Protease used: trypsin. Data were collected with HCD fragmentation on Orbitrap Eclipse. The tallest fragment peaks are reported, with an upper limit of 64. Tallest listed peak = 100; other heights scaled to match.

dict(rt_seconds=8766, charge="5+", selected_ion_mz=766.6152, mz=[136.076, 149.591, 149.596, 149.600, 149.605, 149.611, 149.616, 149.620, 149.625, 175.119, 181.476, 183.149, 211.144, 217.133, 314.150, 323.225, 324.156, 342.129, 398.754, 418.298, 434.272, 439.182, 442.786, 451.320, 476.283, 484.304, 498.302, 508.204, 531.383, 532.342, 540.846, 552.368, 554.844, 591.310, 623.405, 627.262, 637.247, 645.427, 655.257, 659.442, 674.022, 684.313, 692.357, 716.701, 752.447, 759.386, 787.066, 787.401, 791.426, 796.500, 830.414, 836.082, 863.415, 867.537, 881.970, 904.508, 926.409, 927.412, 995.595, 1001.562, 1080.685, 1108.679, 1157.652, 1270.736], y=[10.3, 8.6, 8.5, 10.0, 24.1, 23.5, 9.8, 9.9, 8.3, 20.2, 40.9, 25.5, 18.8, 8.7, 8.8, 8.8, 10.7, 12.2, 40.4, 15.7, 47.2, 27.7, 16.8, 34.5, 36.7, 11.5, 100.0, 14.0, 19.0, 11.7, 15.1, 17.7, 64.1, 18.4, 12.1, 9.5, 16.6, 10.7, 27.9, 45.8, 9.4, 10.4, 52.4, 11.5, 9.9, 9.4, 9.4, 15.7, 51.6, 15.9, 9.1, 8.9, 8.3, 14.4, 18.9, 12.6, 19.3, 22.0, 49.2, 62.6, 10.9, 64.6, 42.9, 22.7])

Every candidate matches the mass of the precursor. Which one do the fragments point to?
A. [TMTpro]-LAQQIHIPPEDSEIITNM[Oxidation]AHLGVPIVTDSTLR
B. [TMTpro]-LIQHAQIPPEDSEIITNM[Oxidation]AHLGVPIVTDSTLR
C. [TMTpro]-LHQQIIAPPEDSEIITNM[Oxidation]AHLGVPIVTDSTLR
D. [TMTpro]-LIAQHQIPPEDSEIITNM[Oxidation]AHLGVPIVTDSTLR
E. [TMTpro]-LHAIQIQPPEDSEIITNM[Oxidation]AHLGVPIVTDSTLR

Candidate B.

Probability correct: 99%
Peak labels: y1 +R (175.119), y4 +STL (476.283), y5 +D (591.310), y6 +T (692.357), y7 +V (791.426), y8 +I (904.508), y9 +P (1001.562), y11 +GV (1157.652), y12 +L (1270.736), b1 +[TMTpro]-L (418.298), b2 +I (531.383), b3 +Q (659.442), b4 +H (796.500), b4++ (398.754), b5 +A (867.537), b5++ (434.272), b6 +Q (995.595), b6++ (498.302), b7 +I (1108.679), b7++ (554.844), b13++ (881.970), a7 (1080.685), int(IP-CO) (183.149), int(IP) (211.144), int(PPE) (324.156), int(PED) (342.129), int(PPED) (439.182), int(PPEDSE) (655.257)